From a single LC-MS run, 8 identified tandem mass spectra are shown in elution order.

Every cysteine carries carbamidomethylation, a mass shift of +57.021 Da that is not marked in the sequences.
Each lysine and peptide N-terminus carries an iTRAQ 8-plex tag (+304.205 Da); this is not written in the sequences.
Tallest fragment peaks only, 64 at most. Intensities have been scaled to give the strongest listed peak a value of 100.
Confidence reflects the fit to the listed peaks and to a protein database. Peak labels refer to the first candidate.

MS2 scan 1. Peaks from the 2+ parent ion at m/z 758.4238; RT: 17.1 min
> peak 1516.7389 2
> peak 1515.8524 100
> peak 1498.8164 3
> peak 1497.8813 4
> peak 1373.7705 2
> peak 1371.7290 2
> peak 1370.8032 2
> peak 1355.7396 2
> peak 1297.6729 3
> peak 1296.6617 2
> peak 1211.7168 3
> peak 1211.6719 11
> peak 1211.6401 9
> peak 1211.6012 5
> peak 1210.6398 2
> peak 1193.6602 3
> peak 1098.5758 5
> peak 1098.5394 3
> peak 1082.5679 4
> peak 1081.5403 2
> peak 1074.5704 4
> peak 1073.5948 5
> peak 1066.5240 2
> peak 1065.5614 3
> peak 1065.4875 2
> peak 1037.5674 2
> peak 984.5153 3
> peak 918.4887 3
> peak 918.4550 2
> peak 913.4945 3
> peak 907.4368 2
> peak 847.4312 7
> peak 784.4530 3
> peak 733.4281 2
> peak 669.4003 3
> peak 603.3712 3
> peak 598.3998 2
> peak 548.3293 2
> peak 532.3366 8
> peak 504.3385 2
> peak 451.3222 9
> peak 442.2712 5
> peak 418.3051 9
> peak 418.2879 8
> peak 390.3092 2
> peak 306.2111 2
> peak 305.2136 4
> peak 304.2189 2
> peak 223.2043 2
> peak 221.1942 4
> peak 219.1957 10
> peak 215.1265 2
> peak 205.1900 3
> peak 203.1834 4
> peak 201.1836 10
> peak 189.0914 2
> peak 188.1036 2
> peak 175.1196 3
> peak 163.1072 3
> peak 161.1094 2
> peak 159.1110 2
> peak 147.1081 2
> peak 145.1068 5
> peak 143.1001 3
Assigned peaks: 451.3222: y1 +K, 784.4530: y4 +DAF, 913.4945: y5 +E, 984.5153: y6 +A, 1098.5758: y7 +N, 532.3366: b2 +IN, 603.3712: b3 +A, 847.4312: b5 +ED, 918.4887: b6 +A, 1065.5614: b7 +F, 1081.5403: y7-NH3, 390.3092: a1, 504.3385: a2, 305.2136: intact tag
Best candidate: INAEDAFK
Assignment confidence: very high
Matched intensity: 17%; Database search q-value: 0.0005

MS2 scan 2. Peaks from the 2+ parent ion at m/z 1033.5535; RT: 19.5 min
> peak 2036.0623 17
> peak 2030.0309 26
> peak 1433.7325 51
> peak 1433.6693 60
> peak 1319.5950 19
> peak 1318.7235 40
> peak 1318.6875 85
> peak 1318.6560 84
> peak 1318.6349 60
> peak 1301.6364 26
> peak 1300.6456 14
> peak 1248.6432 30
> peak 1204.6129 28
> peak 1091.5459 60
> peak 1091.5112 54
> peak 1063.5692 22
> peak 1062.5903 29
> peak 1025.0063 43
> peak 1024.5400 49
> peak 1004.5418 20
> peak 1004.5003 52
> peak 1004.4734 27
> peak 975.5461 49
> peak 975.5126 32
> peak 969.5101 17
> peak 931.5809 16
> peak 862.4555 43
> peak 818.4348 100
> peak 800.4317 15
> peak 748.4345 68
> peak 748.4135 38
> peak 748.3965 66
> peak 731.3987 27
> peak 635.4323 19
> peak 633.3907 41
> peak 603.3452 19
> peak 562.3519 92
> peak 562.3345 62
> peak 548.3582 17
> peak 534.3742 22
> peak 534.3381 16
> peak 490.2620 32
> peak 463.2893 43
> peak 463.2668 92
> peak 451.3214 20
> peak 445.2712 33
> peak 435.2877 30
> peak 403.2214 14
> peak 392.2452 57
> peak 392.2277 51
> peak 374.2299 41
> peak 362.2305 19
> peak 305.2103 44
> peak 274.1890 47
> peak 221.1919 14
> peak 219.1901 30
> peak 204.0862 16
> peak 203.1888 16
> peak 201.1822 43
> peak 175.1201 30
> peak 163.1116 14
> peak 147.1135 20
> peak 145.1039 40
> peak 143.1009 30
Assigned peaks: 175.1201: y1 +R, 274.1890: y2 +V, 490.2620: y4 +SE, 603.3452: y5 +L, 731.3987: y6 +Q, 818.4348: y7 +S, 1004.5003: y9 +GE, 1091.5459: y10 +S, 1204.6129: y11 +L, 1318.6560: y12 +N, 1433.6693: y13 +D, 392.2452: b1 +S, 463.2893: b2 +A, 562.3519: b3 +V, 633.3907: b4 +A, 748.4135: b5 +D, 862.4555: b6 +N, 975.5461: b7 +L, 1062.5903: b8 +S, 1248.6432: b10 +GE, 800.4317: y7-H2O, 1300.6456: y12-H2O, 1301.6364: y12-NH3, 445.2712: b2-H2O, 1318.6349: b11-NH3, 435.2877: a2, 1024.5400: parent-H2O^2, 1025.0063: parent-NH3^2, 305.2103: intact tag
Best candidate: SAVADNLSGESQLSEVR
Assignment confidence: very high
Matched intensity: 52%; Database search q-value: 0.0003

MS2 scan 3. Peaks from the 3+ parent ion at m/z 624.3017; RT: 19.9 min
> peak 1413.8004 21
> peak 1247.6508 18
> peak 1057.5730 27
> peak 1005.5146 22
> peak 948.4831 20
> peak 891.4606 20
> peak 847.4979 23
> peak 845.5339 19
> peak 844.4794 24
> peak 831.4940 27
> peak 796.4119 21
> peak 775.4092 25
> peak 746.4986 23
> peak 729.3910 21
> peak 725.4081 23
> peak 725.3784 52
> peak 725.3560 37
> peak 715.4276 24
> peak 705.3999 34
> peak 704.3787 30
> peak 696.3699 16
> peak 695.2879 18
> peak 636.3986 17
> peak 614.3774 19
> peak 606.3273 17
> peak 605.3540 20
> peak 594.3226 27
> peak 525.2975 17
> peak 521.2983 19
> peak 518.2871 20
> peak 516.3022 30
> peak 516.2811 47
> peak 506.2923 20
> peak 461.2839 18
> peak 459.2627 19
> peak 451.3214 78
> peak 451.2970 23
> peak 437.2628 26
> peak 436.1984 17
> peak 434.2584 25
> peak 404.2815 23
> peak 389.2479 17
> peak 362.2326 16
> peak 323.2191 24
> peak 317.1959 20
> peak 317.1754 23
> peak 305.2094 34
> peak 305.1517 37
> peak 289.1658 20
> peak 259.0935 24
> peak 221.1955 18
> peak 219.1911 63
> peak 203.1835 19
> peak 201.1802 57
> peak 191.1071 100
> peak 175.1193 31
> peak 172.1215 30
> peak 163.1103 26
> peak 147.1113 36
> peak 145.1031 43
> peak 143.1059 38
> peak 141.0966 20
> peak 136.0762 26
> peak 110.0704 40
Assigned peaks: 175.1193: y1 +R, 389.2479: y3 +LT, 518.2871: y4 +E, 725.3784: b4, 796.4119: b5 +A, 521.2983: b2-H2O, 305.2094: intact tag
Best candidate: FSADAAGGDASVELTR
Assignment confidence: high
Matched intensity: 11%; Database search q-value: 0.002

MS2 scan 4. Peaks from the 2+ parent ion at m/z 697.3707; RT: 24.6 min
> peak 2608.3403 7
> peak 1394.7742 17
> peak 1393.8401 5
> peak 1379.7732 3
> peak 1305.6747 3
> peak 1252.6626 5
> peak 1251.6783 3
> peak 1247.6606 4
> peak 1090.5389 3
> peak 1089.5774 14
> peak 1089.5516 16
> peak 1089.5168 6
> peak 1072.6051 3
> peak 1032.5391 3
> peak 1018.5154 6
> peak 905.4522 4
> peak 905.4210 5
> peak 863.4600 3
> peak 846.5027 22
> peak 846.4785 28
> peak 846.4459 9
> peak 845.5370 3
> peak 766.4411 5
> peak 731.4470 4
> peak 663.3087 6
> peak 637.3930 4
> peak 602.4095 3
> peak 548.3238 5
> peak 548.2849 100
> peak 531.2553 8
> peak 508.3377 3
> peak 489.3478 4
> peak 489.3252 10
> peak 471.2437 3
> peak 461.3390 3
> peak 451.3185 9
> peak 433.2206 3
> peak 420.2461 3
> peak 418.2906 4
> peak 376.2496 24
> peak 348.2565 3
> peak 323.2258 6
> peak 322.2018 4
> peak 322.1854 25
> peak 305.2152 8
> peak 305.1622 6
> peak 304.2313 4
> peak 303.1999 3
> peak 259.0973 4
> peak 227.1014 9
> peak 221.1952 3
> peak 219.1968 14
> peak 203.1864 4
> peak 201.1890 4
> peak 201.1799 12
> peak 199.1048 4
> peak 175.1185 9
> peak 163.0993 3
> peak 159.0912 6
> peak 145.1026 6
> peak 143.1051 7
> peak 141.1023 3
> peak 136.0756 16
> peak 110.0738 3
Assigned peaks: 175.1185: y1 +R, 322.1854: y2 +F, 548.2849: y4 +PE, 663.3087: y5 +D, 905.4210: y7 +LE, 1018.5154: y8 +L, 376.2496: b1 +A, 489.3252: b2 +L, 602.4095: b3 +L, 731.4470: b4 +E, 846.4785: b5 +D, 305.1622: y2-NH3, 433.2206: y3-H2O, 531.2553: y4-NH3, 348.2565: a1, 461.3390: a2, 199.1048: int(PE-CO), 227.1014: int(PE), 471.2437: int(LLED)
Best candidate: ALLEDPEFR
Assignment confidence: very high
Matched intensity: 48%; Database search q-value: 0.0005

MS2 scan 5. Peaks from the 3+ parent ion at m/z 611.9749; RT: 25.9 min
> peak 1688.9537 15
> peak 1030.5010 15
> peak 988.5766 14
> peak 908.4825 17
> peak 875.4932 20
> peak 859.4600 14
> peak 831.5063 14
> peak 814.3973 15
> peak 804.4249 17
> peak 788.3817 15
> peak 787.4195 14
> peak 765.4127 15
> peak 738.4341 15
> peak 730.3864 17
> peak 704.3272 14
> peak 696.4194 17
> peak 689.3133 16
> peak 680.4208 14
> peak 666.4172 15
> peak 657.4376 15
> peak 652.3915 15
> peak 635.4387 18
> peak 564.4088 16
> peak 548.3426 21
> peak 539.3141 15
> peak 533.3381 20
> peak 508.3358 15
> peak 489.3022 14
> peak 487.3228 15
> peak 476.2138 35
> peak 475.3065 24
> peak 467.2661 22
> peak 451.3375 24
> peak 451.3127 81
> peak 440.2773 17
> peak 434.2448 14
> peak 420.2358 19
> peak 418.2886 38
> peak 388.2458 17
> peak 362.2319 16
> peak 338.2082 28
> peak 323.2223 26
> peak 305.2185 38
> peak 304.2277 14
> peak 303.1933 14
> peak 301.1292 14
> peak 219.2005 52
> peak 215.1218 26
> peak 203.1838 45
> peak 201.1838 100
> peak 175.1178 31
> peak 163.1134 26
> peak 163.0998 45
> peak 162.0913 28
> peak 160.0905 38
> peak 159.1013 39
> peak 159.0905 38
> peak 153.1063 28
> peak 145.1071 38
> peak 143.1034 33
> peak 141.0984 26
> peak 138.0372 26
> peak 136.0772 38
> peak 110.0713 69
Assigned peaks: 175.1178: y1 +R, 476.2138: y4 +EGD, 704.3272: y6 +LD, 1030.5010: y10, 338.2082: b3^2 +RVD, 875.4932: b5 +EA, 988.5766: b6 +L, 787.4195: b4-NH3
Best candidate: RVDEALAALDEGDR
Assignment confidence: high
Matched intensity: 11%; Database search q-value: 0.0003

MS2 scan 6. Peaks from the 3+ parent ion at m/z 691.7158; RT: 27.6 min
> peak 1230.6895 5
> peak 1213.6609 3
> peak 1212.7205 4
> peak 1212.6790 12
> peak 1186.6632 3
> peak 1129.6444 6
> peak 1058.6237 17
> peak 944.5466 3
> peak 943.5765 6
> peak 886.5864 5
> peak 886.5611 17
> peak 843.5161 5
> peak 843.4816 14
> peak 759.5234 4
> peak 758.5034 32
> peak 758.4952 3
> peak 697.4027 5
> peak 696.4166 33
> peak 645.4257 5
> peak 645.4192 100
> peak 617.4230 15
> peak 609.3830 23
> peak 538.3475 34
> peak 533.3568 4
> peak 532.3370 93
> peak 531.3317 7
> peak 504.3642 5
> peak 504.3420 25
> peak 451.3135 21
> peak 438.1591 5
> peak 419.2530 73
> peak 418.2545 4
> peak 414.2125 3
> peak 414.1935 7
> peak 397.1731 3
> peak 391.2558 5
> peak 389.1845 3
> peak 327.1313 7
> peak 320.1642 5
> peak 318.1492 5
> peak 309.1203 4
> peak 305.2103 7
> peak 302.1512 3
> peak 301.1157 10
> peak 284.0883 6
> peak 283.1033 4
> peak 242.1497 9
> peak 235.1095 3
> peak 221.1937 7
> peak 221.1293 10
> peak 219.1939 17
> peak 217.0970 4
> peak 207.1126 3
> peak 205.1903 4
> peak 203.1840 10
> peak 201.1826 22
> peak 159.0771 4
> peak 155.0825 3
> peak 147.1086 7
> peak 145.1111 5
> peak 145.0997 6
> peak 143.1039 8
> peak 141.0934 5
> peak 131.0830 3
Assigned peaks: 451.3135: y1 +K, 538.3475: y2 +S, 609.3830: y3 +A, 696.4166: y4 +S, 843.4816: y5 +F, 419.2530: b1 +N, 532.3370: b2 +L, 645.4257: b3 +I, 758.5034: b4 +L, 886.5611: b5 +Q, 943.5765: b6 +G, 1129.6444: b8 +DA, 1230.6895: b9 +T, 1212.6790: b9-H2O, 1213.6609: b9-NH3, 391.2558: a1, 504.3420: a2, 617.4230: a3, 159.0771: int(SA), 242.1497: int(LQ), 414.1935: int(LQGD), 305.2103: intact tag
Best candidate: NLILQGDATFSASK
Assignment confidence: very high
Matched intensity: 57%; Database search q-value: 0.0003

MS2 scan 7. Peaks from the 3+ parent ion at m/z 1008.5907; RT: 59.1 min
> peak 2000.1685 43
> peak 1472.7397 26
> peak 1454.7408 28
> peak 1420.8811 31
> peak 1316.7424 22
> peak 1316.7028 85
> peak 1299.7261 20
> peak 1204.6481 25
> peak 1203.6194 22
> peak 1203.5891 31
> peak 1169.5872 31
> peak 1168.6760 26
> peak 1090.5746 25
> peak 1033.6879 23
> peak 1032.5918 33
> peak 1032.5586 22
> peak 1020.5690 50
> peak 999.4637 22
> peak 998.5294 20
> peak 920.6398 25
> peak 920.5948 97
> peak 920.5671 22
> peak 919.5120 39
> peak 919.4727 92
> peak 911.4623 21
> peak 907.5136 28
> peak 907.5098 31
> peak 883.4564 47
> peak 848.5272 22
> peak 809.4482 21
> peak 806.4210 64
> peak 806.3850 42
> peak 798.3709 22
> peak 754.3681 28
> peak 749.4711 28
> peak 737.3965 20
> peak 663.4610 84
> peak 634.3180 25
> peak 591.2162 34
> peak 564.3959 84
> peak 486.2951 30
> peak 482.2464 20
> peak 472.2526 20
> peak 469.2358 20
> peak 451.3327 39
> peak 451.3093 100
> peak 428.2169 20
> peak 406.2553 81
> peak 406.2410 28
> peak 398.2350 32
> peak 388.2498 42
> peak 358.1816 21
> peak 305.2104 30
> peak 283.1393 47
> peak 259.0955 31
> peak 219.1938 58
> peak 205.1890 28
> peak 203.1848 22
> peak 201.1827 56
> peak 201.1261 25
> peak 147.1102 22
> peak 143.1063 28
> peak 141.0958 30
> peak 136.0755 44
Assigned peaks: 451.3093: y1 +K, 564.3959: y2 +I, 663.4610: y3 +V, 920.5948: y6 +GSI, 1033.6879: y7 +L, 406.2553: b1 +T, 806.3850: b5, 919.4727: b6 +L, 1032.5586: b7 +L, 1203.6194: b9 +GN, 1316.7028: b10 +L, 1472.7397: b12-H2O, 398.2350: int(LLGN), 305.2104: intact tag
Best candidate: TPMGDLLGNLSSLSATQLGSIVIK
Assignment confidence: high
Matched intensity: 35%; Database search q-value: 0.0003

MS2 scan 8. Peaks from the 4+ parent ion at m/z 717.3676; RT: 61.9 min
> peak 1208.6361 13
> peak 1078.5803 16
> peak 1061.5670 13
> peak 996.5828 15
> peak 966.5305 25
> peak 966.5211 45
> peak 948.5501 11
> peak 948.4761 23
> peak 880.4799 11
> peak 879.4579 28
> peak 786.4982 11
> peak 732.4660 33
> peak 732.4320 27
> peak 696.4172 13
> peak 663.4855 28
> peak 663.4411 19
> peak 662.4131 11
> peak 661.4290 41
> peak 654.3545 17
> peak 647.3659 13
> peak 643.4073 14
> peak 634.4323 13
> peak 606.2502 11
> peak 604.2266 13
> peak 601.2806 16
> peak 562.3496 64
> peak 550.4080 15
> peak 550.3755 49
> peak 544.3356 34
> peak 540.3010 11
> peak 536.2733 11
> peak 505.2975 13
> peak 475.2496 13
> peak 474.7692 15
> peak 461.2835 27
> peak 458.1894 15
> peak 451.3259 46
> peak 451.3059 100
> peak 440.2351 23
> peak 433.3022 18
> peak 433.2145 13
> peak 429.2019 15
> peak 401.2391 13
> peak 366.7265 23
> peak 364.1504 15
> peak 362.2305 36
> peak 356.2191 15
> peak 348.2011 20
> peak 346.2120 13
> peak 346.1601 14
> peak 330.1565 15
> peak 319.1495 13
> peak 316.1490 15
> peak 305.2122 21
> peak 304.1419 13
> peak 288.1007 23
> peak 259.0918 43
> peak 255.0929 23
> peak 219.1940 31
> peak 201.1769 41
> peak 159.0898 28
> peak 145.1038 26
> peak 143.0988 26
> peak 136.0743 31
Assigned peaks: 451.3259: y1 +K, 663.4855: y3 +LV, 996.5828: y6 +DSM, 362.2305: b1 +G, 562.3496: b3 +VT, 661.4290: b4 +V, 732.4660: b5 +A, 966.5211: b7 +M(ox)S, 1208.6361: b9 +LE, 544.3356: b3-H2O, 643.4073: b4-H2O, 433.3022: a2, 364.1504: int(EAY), 136.0743: imm(Y), 305.2122: intact tag
Best candidate: GVTVAM(ox)SLEEAYEAVDSMLVK
Assignment confidence: high
Matched intensity: 31%; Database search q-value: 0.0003

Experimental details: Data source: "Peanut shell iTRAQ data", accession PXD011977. The sample material stems from Arachis hypogaea. Sample details: run type: fraction series; material: shell; extract: high-pH reversed-phase peptide fraction; itraq channels: mixed treatment conditions. The digest was prepared with trypsin. Instrument = TripleTOF 5600.